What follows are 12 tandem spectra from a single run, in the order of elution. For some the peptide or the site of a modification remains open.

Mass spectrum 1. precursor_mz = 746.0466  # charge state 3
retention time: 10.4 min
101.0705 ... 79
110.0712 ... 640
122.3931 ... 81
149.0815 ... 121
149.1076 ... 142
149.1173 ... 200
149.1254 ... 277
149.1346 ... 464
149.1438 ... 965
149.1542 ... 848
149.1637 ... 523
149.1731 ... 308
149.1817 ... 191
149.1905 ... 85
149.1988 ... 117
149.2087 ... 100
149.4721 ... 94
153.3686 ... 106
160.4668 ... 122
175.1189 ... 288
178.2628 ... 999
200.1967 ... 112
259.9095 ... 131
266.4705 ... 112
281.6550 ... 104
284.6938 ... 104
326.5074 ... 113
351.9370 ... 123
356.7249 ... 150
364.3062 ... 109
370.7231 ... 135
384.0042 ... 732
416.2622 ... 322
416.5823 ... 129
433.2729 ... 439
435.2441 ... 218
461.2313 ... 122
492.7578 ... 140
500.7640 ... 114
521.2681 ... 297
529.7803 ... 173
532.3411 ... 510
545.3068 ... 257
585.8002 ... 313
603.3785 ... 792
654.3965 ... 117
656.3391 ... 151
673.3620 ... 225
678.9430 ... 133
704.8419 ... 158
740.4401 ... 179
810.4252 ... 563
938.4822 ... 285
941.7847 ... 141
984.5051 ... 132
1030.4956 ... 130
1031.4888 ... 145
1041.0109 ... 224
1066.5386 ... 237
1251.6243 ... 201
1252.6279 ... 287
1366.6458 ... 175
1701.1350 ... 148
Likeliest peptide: (+304.21)-QVAHEDGQQQHQEQLR with an M+1 precursor
How sure: confident, 99%
Monoisotopic mass: 2234.1113 Da | Intensity explained: 42% | Cleavages seen: 14 of 15 | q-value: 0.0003 | Species: Mus musculus | Stretches of unproven order: Q14-L15
Fragment ions: 603.3785 [b(3)] | 110.0712 [imm(H)] | 810.4252 [y(6)] | 532.3411 [b(2)] | 433.2729 [b(1)] | 416.2622 [y(3)] | 521.2681 [b(7)^2+] | 175.1189 [y(1)] | 1252.6279 [y(10) iso1] | 938.4822 [y(7)] | 545.3068 [y(4)] | 1066.5386 [y(8)] | 673.3620 [y(5)] | 435.2441 [b(5)^2+] | 1251.6243 [y(10)] | 740.4401 [b(4)] | 1366.6458 [y(11)] | 704.8419 [b(10)-17^2+] | 656.3391 [y(5)-17] | 492.7578 [b(6)^2+] | 370.7231 [b(4)^2+] | 984.5051 [b(6)] | 461.2313 [y(7)-17^2+] | 101.0705 [imm(Q)]

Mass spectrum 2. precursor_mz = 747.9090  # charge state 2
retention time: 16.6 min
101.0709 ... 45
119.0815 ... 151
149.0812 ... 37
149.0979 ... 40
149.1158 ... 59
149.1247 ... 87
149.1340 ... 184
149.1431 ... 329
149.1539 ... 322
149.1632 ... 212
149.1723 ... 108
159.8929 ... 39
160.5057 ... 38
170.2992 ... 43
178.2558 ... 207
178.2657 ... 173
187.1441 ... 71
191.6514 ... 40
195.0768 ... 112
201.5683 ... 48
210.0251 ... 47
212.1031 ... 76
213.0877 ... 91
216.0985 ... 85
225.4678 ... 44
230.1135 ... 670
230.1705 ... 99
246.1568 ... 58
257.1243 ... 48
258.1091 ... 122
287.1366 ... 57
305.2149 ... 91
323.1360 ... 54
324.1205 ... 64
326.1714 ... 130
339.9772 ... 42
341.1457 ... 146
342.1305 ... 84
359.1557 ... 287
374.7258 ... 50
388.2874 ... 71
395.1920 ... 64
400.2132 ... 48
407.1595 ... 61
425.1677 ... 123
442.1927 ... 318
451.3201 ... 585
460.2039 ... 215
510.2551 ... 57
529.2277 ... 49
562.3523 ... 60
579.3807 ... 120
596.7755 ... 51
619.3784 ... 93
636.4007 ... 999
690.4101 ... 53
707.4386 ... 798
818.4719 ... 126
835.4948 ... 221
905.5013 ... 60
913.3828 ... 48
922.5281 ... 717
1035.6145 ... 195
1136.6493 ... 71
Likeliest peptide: TQETLSQAGQK(+304.21)
How sure: confident, 99%
Monoisotopic mass: 1493.8010 Da | Intensity explained: 65% | Cleavages seen: 9 of 10 | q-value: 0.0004 | Species: Mus musculus | Stretches of unproven order: T1-Q2
Fragment ions: 636.4007 [y(3)] | 707.4386 [y(4)] | 922.5281 [y(6)] | 230.1135 [b(2)] | 451.3201 [y(1)] | 442.1927 [b(4)-18] | 359.1557 [b(3)] | 835.4948 [y(5)] | 460.2039 [b(4)] | 1035.6145 [y(7)] | 341.1457 [b(3)-18] | 818.4719 [y(5)-17] | 258.1091 [int. QE] | 579.3807 [y(2)] | 619.3784 [y(3)-17] | 305.2149 [whole tag] | 213.0877 [b(2)-17] | 216.0985 [int. SQ] | 342.1305 [b(3)-17] | 212.1031 [b(2)-18] | 1136.6493 [y(8)] | 562.3523 [y(2)-17] | 905.5013 [y(6)-17] | 287.1366 [int. SQA] | 690.4101 [y(4)-17] | 257.1243 [int. QAG] | 101.0709 [imm(Q)]

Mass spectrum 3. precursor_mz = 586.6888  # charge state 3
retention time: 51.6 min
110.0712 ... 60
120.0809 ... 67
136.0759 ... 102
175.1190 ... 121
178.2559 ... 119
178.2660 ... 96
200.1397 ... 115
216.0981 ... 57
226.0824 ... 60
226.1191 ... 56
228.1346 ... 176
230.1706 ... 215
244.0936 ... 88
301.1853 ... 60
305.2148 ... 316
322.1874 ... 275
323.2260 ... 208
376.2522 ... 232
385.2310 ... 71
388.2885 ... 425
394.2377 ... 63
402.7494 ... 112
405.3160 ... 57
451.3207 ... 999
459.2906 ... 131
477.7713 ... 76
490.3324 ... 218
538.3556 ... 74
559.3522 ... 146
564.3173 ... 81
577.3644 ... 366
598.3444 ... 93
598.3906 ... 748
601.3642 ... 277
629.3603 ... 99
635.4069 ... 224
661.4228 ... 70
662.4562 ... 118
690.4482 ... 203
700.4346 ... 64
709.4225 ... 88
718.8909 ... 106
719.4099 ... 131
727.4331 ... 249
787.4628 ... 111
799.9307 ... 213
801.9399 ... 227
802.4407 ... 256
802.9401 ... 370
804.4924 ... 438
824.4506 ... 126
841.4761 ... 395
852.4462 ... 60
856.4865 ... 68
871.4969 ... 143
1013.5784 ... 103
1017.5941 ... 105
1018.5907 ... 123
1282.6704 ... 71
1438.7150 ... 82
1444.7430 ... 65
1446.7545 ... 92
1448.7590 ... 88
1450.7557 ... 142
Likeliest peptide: K(+304.21)GSLNINEFK(+304.21)
How sure: fairly confident, 90%
Runners-up: (+304.21)-KGSLNINEFK(+304.21), doubtful, 5%
Localization is not certain.
Monoisotopic mass: 1757.0333 Da | Intensity explained: 50% | Cleavages seen: 8 of 9 | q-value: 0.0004 | Species: Mus musculus | Stretches of unproven order: K1-G2
Fragment ions, assuming the first: 451.3207 [y(1)] | 598.3906 [y(2)] | 804.4924 [b(5)] | 841.4761 [y(4)] | 577.3644 [b(3)] | 305.2148 [whole tag] | 727.4331 [y(3)] | 490.3324 [b(2)] | 690.4482 [b(4)] | 228.1346 [int. LN] | 559.3522 [b(3)-18] | 459.2906 [b(6)^2+] | 824.4506 [y(4)-17] | 662.4562 [a(4)] | 200.1397 [int. LN-28] | 402.7494 [b(5)^2+] | 787.4628 [b(5)-17] | 709.4225 [y(3)-18] | 244.0936 [int. NE] | 120.0809 [imm(F)] | 394.2377 [b(5)-17^2+] | 226.0824 [int. NE-18] | 405.3160 [a(1)] | 216.0981 [int. NE-28]

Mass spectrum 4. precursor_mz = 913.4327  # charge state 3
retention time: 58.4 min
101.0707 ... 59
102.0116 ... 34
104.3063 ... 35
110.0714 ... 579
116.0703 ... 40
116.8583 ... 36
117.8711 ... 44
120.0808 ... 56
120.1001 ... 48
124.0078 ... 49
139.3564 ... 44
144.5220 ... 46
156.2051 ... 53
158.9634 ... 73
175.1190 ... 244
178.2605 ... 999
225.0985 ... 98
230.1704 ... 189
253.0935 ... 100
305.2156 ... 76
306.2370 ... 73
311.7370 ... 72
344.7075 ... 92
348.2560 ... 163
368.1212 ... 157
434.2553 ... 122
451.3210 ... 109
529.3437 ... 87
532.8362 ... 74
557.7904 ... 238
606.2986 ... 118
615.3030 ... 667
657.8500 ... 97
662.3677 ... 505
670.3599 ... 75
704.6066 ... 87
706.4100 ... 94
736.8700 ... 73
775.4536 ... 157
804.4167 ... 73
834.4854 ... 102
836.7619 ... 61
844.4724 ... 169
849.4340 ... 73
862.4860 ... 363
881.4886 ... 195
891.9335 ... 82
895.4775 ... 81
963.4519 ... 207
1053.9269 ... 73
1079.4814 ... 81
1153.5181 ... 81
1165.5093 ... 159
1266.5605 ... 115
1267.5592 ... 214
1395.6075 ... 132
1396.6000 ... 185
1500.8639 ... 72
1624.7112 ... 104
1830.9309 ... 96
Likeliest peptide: (+304.21)-ELDLSHDDIETSDC(+57.02)C(+57.02)NLQLR with an M+1 precursor
How sure: confident, 99%
Monoisotopic mass: 2736.2655 Da | Intensity explained: 56% | Cleavages seen: 12 of 19 | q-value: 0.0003 | Species: Mus musculus | Stretches of unproven order: L2-D3, H6-D7, S12-D13, C14-N16, L17-L19
Fragment ions: 615.3030 [b(8)^2+] | 110.0714 [imm(H)] | 662.3677 [b(3)] | 862.4860 [b(5)] | 175.1190 [y(1)] | 557.7904 [b(7)^2+] | 1267.5592 [y(10) iso1] | 963.4519 [y(7)] | 1396.6000 [y(11) iso1] | 844.4724 [b(5)-18] | 1165.5093 [y(9)] | 368.1212 [int. HDD] | 775.4536 [b(4)] | 1395.6075 [y(11)] | 434.2553 [b(1)] | 606.2986 [b(8)-18^2+] | 1266.5605 [y(10)] | 834.4854 [a(5)] | 253.0935 [int. HD] | 225.0985 [int. SH] | 529.3437 [y(4)] | 305.2156 [whole tag] | 101.0707 [imm(Q)]

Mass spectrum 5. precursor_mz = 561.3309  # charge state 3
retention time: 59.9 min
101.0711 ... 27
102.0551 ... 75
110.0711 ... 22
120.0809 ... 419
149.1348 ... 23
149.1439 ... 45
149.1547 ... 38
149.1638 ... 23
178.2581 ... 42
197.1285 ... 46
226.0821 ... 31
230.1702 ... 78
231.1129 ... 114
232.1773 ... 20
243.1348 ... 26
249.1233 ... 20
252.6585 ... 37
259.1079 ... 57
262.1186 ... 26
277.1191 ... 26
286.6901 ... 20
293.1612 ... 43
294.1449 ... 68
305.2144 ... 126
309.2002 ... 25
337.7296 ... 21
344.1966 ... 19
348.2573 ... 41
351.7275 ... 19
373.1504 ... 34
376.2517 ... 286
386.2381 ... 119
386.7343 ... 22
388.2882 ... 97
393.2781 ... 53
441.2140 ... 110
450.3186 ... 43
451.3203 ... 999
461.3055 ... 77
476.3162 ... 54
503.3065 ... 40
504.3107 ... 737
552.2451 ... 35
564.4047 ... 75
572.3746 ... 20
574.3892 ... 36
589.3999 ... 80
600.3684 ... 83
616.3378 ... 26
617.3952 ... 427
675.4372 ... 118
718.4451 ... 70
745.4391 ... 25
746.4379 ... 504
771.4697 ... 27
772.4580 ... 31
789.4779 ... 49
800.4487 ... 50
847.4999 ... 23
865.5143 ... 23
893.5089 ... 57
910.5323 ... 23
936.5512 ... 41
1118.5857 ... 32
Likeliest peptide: (+304.21)-AQLEFN(-17.03)QIK(+304.21)
How sure: tentative, 50%
Runners-up: (+304.21)-AQLEFNQ(-17.03)IK(+304.21), doubtful, 20%; anything else, doubtful, 30%
Localization is not certain.
Fragment ions, assuming the first: 451.3203 [y(1)] | 504.3107 [b(2)] | 746.4379 [b(4)] | 617.3952 [b(3)] | 120.0809 [imm(F)] | 376.2517 [b(1)] | 305.2144 [whole tag] | 675.4372 [y(3)-17] | 600.3684 [b(3)-17] | 589.3999 [a(3)] | 102.0551 [imm(E)] | 564.4047 [y(2)] | 718.4451 [a(4)] | 259.1079 [int. EF-18] | 893.5089 [b(5)] | 476.3162 [a(2)] | 789.4779 [y(4)] | 348.2573 [a(1)] | 936.5512 [y(5)] | 373.1504 [int. FN(-17.03)Q] | 1118.5857 [b(7)] | 772.4580 [y(4)-17] | 226.0821 [int. N(-17.03)Q] | 101.0711 [imm(Q)] | 771.4697 [y(4)-18] | 243.1348 [int. LE] | 277.1191 [int. EF] | 865.5143 [a(5)] | 386.7343 [y(4)-17^2+] | 249.1233 [int. EF-28]

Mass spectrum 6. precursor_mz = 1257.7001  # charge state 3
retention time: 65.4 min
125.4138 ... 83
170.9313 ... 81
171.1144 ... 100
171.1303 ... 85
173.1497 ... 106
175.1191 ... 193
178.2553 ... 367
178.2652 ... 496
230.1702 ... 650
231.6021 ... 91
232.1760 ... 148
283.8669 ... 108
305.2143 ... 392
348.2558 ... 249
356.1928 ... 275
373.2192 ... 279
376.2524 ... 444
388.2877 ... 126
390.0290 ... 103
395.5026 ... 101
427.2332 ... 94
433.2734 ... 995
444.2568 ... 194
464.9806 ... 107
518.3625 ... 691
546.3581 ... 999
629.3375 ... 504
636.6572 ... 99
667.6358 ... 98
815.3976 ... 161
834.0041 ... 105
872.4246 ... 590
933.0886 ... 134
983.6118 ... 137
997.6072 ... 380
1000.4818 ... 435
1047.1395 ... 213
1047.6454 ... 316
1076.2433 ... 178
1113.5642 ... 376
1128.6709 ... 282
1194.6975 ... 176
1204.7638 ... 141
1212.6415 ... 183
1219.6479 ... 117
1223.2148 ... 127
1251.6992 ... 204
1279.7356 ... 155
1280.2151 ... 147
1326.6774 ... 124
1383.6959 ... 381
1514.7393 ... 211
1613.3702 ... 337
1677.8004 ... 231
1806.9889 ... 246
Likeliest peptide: (+304.21)-AGIPK(+304.21)EEVK(+304.21)EVYMGNVIQGGEGQAPTR with an M+1 precursor
How sure: confident, 99%
Monoisotopic mass: 3769.0654 Da | Intensity explained: 69% | Cleavages seen: 19 of 26 | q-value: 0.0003 | Species: Mus musculus | Stretches of unproven order: P4-E6, E7-K9, G20-E21, G22-Q23, P25-T26
Fragment ions: 546.3581 [b(3)] | 433.2734 [b(2)] | 518.3625 [a(3)] | 872.4246 [y(9)] | 629.3375 [y(6)] | 376.2524 [b(1)] | 1000.4818 [y(10)] | 305.2143 [whole tag] | 1383.6959 [y(14)] | 997.6072 [b(10)^2+] | 1113.5642 [y(11)] | 1047.6454 [b(11)^2+ iso1] | 1128.6709 [b(12)^2+] | 373.2192 [y(3)] | 356.1928 [y(3)-17] | 348.2558 [a(1)] | 1677.8004 [y(16)] | 1047.1395 [b(11)^2+] | 1514.7393 [y(15)] | 1251.6992 [prec-17^3+] | 444.2568 [y(4)] | 175.1191 [y(1)] | 1212.6415 [y(12)] | 815.3976 [y(8)] | 1279.7356 [b(15)^2+] | 1204.7638 [b(6)] | 933.0886 [b(9)^2+] | 1326.6774 [y(13)] | 171.1144 [int. GI] | 427.2332 [y(4)-17]

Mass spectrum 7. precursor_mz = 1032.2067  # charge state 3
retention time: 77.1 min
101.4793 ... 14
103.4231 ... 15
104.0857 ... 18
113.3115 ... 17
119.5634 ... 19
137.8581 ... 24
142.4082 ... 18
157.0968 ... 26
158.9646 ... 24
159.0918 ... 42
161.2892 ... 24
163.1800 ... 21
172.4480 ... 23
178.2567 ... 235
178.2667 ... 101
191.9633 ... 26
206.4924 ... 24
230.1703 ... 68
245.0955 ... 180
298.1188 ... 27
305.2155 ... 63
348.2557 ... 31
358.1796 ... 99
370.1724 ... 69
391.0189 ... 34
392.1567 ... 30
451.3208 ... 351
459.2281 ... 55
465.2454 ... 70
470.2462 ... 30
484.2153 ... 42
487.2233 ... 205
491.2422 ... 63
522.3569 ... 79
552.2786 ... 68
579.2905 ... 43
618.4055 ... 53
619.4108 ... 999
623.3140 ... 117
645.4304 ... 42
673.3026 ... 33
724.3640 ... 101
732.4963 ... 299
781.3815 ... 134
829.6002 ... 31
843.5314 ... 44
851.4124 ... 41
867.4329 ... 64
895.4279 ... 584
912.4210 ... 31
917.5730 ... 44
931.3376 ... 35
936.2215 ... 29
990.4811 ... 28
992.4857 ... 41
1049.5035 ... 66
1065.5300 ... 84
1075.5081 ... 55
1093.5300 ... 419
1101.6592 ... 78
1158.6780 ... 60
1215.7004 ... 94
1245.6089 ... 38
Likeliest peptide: (+304.21)-C(+57.02)SATGNPTPM(+15.99)LEWIGGPSGQLPAK(+304.21) with an M+1 precursor
How sure: leaning, 65%
Runners-up: (+304.21)-C(+57.02)SATGNPTPMLEW(+15.99)IGGPSGQLPAK(+304.21) with an M+1 precursor, doubtful, 25%; (+304.21)-C(+57.02)SATGNPTP(+15.99)MLEWIGGPSGQLPAK(+304.21) with an M+1 precursor, doubtful, 5%
Localization is not certain.
Species: Mus musculus
Fragment ions, assuming the first: 619.4108 [y(3)] | 895.4279 [b(6)] | 1093.5300 [b(8)] | 451.3208 [y(1)] | 732.4963 [y(4)] | 487.2233 [int. PM(+15.99)LE] | 245.0955 [int. PM(+15.99)] | 781.3815 [b(5)] | 623.3140 [b(3)] | 724.3640 [b(4)] | 358.1796 [int. PM(+15.99)L] | 1215.7004 [y(10)] | 1065.5300 [a(8)] | 522.3569 [y(2)] | 1101.6592 [y(8)] | 465.2454 [b(1)] | 370.1724 [int. TGNP] | 552.2786 [b(2)] | 867.4329 [a(6)] | 305.2155 [whole tag] | 1158.6780 [y(9)] | 459.2281 [int. TPM(+15.99)L] | 1075.5081 [b(8)-18] | 917.5730 [y(6)] | 843.5314 [y(5)-17] | 159.0918 [imm(W)] | 992.4857 [b(7)] | 673.3026 [int. PM(+15.99)LEW]

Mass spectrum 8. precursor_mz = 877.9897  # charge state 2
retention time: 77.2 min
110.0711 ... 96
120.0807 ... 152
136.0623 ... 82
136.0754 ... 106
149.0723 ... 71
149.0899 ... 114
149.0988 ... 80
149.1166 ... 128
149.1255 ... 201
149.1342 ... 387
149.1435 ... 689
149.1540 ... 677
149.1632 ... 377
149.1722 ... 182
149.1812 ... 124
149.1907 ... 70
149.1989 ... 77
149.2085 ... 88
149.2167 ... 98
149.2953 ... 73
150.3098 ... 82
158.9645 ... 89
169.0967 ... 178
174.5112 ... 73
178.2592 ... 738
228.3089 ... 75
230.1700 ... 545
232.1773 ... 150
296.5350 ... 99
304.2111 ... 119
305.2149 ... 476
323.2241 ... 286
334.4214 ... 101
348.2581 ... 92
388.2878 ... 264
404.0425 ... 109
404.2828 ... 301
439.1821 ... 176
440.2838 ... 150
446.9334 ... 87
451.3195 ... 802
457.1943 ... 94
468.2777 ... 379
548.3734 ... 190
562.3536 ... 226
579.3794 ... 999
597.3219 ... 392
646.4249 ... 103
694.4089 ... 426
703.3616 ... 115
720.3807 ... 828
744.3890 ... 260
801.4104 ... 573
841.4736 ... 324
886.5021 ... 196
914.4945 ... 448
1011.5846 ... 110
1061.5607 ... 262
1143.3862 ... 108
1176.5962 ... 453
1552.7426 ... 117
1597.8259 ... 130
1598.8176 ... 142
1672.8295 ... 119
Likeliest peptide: (+304.21)-YEFGIFN(+0.98)QK(+304.21)
How sure: confident, 99%
Monoisotopic mass: 1753.9536 Da | Intensity explained: 42% | Cleavages seen: 8 of 8 | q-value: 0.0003 | Stretches of unproven order: none
Fragment ions: 579.3794 [y(2)] | 451.3195 [y(1)] | 801.4104 [b(4)] | 305.2149 [whole tag] | 1176.5962 [b(7)] | 914.4945 [b(5)] | 694.4089 [y(3)] | 597.3219 [b(2)] | 468.2777 [b(1)] | 841.4736 [y(4)] | 1061.5607 [b(6)] | 744.3890 [b(3)] | 562.3536 [y(2)-17] | 886.5021 [a(5)] | 120.0807 [imm(F)] | 440.2838 [a(1)] | 1011.5846 [y(6)] | 136.0754 [imm(Y)]

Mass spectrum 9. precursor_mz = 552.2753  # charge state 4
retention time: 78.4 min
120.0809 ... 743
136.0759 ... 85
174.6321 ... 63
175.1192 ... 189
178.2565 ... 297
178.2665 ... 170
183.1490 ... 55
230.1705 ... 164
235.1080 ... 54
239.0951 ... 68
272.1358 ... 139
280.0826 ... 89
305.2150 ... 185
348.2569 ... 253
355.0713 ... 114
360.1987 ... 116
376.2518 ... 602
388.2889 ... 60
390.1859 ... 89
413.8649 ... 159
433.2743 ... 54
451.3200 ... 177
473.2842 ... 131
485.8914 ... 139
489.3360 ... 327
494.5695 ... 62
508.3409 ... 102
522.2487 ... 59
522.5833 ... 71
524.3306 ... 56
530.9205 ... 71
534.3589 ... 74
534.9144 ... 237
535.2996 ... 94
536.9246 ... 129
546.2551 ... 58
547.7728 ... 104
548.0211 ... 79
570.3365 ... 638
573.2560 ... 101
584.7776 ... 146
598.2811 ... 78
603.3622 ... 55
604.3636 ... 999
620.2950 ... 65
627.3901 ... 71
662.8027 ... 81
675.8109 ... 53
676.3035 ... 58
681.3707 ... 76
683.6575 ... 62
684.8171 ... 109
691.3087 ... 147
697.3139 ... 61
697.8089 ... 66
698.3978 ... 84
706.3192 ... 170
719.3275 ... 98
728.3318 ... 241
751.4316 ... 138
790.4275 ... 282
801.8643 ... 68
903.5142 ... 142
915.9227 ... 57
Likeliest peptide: unassigned

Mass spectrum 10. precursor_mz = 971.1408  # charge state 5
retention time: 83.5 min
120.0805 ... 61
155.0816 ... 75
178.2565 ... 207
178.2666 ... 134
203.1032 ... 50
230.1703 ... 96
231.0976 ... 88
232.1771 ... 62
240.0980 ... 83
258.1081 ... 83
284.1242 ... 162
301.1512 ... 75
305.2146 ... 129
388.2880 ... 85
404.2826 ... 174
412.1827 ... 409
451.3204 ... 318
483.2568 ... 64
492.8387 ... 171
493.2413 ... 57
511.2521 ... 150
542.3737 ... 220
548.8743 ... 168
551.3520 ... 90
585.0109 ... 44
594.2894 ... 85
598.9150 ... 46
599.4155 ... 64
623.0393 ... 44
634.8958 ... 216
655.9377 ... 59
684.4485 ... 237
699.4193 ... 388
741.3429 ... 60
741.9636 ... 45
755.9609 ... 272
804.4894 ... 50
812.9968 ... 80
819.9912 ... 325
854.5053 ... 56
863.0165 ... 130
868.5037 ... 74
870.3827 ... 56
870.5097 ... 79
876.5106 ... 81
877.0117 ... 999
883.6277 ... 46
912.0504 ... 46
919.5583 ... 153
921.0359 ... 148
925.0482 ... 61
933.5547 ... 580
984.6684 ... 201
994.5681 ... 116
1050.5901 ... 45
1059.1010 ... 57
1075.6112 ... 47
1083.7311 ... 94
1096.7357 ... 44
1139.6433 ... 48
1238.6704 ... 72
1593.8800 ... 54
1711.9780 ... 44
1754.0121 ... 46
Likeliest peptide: (+304.21)-VFLK(+304.21)GDELQNIPGEQVTEEQFTDEQGNIVTK(+304.21)K(+304.21) with an M+1 precursor
How sure: fairly confident, 90%
Monoisotopic mass: 4849.6496 Da | Intensity explained: 77% | Cleavages seen: 20 of 31 | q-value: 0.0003 | Species: Mus musculus | Stretches of unproven order: L3-K4, G5-D6, P12-Q20, E24-Q25
Fragment ions: 877.0117 [b(10)^2+] | 933.5547 [b(11)^2+] | 412.1827 [int. PGEQ] | 699.4193 [b(7)^2+] | 819.9912 [b(9)^2+] | 451.3204 [y(1)] | 755.9609 [b(8)^2+] | 684.4485 [y(7)^2+] | 542.3737 [y(4)^2+] | 634.8958 [b(6)^2+] | 984.6684 [y(3)] | 404.2826 [b(1)] | 492.8387 [y(3)^2+] | 548.8743 [b(4)^2+] | 284.1242 [int. PGE] | 511.2521 [int. PGEQV] | 921.0359 [y(11)^2+] | 305.2146 [whole tag] | 994.5681 [y(12)^2+] | 1083.7311 [y(4)] | 551.3520 [b(2)] | 231.0976 [int. TE] | 240.0980 [int. EQ-18] | 258.1081 [int. EQ] | 812.9968 [y(9)^2+] | 870.5097 [y(10)^2+] | 155.0816 [int. PG] | 868.5037 [b(10)-17^2+] | 599.4155 [y(5)^2+ iso1] | 120.0805 [imm(F)] | 925.0482 [b(11)-17^2+] | 655.9377 [y(6)^2+] | 203.1032 [int. TE-28] | 804.4894 [y(9)-17^2+] | 598.9150 [y(5)^2+] | 883.6277 [y(2)] | 1096.7357 [b(4)]

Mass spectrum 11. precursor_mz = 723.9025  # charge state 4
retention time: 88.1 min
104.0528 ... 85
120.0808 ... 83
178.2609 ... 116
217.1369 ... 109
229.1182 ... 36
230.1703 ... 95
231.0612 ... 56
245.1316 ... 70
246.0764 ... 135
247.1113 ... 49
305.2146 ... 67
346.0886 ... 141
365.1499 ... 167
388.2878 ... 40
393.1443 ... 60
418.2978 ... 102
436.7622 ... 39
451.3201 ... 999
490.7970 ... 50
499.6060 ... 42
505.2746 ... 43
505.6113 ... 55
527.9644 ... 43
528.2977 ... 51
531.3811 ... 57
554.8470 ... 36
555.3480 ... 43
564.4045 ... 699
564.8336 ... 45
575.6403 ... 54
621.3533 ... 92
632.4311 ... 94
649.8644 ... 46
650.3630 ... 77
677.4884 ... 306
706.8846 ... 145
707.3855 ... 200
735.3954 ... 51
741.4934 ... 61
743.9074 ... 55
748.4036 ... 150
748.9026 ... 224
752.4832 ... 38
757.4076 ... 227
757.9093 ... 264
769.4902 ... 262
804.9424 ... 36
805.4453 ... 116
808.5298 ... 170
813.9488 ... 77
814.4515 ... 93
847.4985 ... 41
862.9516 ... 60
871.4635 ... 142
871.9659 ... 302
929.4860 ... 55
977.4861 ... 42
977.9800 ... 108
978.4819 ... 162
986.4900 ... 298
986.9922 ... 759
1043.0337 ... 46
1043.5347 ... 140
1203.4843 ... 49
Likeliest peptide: (+304.21)-IITHPNFNGNTLDN(+0.98)DIMLIK(+304.21)
How sure: fairly confident, 90%
Monoisotopic mass: 2891.5712 Da | Intensity explained: 68% | Cleavages seen: 16 of 19 | Species: Sus scrofa | Stretches of unproven order: P5-N6, F7-N8, N14-D15
Fragment ions: 451.3201 [y(1)] | 564.4045 [y(2)] | 677.4884 [y(3)] | 986.4900 [b(15)^2+] | 757.9093 [b(11)^2+ iso1] | 769.4902 [b(4)] | 757.4076 [b(11)^2+] | 748.9026 [b(11)-17^2+] | 707.3855 [b(10)^2+ iso1] | 808.5298 [y(4)] | 978.4819 [b(15)-17^2+ iso1] | 748.4036 [b(11)-18^2+] | 706.8846 [b(10)^2+] | 871.4635 [b(13)^2+] | 346.0886 [int. DN(+0.98)D] | 217.1369 [int. IM-28] | 977.9800 [b(15)-17^2+] | 418.2978 [b(1)] | 632.4311 [b(3)] | 814.4515 [b(12)^2+ iso1] | 621.3533 [b(8)^2+] | 104.0528 [imm(M)] | 120.0808 [imm(F)] | 813.9488 [b(12)^2+] | 245.1316 [int. IM] | 305.2146 [whole tag] | 741.4934 [a(4)] | 862.9516 [b(13)-17^2+] | 531.3811 [b(2)] | 231.0612 [int. DN(+0.98)] | 490.7970 [b(6)^2+] | 1043.0337 [b(16)^2+] | 649.8644 [b(9)^2+] | 977.4861 [b(15)-18^2+] | 804.9424 [b(12)-18^2+] | 229.1182 [int. LD]

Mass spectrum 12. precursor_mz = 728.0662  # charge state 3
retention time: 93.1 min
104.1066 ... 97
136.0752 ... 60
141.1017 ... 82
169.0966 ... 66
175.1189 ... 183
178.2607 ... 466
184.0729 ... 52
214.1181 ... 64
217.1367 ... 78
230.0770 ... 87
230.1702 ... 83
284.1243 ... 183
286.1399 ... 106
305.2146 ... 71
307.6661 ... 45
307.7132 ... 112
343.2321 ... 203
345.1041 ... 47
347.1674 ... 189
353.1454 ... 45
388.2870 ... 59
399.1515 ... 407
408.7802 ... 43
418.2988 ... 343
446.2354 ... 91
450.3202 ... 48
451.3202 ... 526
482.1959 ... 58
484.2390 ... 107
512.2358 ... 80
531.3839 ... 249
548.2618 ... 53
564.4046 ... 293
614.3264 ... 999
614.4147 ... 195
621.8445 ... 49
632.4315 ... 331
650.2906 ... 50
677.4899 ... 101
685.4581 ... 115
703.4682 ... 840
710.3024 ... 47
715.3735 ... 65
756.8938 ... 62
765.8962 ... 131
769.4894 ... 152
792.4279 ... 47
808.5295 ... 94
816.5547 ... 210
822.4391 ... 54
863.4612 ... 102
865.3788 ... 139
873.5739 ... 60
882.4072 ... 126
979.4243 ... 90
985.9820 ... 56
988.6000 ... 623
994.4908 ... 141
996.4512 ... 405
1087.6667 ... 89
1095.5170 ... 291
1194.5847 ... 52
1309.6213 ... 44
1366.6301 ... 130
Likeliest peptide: (+304.21)-LITAIGDVVNH(+15.99)DPAVGDR
How sure: leaning, 75%
Runners-up: anything else, doubtful, 25%
Fragment ions: 614.3264 [y(6)] | 703.4682 [b(4)] | 988.6000 [b(7)] | 996.4512 [y(9)] | 418.2988 [b(1)] | 632.4315 [b(3)] | 1095.5170 [y(10)] | 531.3839 [b(2)] | 816.5547 [b(5)] | 614.4147 [b(3)-18] | 347.1674 [y(3)] | 175.1189 [y(1)] | 284.1243 [int. DPA] | 865.3788 [y(8)-17] | 1366.6301 [y(13)] | 882.4072 [y(8)] | 685.4581 [b(4)-18] | 286.1399 [int. IGD] | 446.2354 [y(4)] | 979.4243 [y(9)-17] | 1087.6667 [b(8)] | 141.1017 [int. PA-28] | 305.2146 [whole tag] | 169.0966 [int. PA] | 214.1181 [int. VN] | 873.5739 [b(6)] | 482.1959 [int. VNH(+15.99)D] | 548.2618 [y(10)^2+] | 1194.5847 [y(11)] | 307.6661 [y(6)^2+] | 1309.6213 [y(12)]

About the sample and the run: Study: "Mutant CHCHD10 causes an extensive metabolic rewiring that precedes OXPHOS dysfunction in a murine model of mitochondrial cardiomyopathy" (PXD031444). Taxon: Mus musculus. The sample: material: heart. Protein cleavage by trypsin. The peptide ions were fragmented by HCD; the mass spectrometer was Orbitrap Fusion Lumos.